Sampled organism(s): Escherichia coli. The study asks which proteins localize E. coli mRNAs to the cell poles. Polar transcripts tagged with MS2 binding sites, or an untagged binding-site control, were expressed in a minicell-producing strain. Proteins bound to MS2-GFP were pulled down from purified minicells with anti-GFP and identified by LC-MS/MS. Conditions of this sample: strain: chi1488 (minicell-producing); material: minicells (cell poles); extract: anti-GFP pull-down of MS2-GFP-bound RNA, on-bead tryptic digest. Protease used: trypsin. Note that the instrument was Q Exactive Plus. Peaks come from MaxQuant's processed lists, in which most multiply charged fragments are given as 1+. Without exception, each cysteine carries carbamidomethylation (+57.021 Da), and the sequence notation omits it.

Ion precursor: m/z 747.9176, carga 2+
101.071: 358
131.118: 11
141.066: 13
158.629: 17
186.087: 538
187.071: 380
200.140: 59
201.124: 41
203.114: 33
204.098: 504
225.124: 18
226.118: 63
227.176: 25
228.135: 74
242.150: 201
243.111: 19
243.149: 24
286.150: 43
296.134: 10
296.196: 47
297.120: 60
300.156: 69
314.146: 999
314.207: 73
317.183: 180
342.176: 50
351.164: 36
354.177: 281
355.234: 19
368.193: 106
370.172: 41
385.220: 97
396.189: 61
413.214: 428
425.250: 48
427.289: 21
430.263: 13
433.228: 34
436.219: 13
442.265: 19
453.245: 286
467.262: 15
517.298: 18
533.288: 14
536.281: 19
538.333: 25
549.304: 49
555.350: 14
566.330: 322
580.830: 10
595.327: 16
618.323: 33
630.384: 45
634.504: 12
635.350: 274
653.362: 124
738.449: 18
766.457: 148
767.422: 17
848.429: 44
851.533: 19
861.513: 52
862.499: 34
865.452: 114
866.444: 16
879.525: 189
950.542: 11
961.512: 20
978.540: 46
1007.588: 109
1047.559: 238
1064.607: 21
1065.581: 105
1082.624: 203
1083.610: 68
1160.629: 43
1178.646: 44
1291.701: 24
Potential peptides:
  ANQVPQQVLSLLQG (confident, 99%)
Formula: C65H111N19O21
Monoisotopic mass: 1493.8202 Da
Explained intensity: 79%
Bonds covered: 8 of 13
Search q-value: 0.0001
Protein match: Flagellin (fliC, P04949)
Residues: 485-498
Protein's organism: Escherichia coli
Measured neutral mass: 1493.821 Da
Order not shown by the fragments: A1-N2, P5-V8, Q13-G14
Matched peaks:
| m/z | ion |
|---|---|
| 314.146 | b3 |
| 186.087 | b2 |
| 204.098 | y2 |
| 413.214 | b4 |
| 187.071 | y2-NH3 |
| 101.071 | Imm-Q |
| 566.330 | int(PQQVL) |
| 453.245 | int(QVPQ) |
| 354.177 | int(PQQ) |
| 1047.559 | b10-H2O |
| 1082.624 | y10 |
| 242.150 | int(LQ) |
| 317.183 | y3 |
| 653.362 | int(PQQVLS) |
| 865.452 | b8 |
| 385.220 | a4 |
| 228.135 | int(QV) |
| 314.207 | int(LSL) |
| 300.156 | y3-NH3 |
| 226.118 | int(PQ) |
| 396.189 | b4-NH3 |
| 297.120 | b3-NH3 |
| 200.140 | int(QV-CO) |
| 342.176 | int(NQV) |
| 296.196 | int(LSL-H2O) |
| 978.540 | b9 |
| 630.384 | y6 |
| 848.429 | b8-NH3 |
| 1178.646 | b11 |
| 286.150 | a3 |
| 201.124 | int(LS) |
| 227.176 | int(LL) |
| 427.289 | int(LSLL) |
| 1064.607 | y10-H2O |
| 961.512 | b9-NH3 |
| 243.111 | int(NQ) |
| 442.265 | int(SLLQ) |
| 355.234 | int(LLQ) |
| 517.298 | y5 |
| 430.263 | y4 |
| 950.542 | a9 |
| 296.134 | b3-H2O |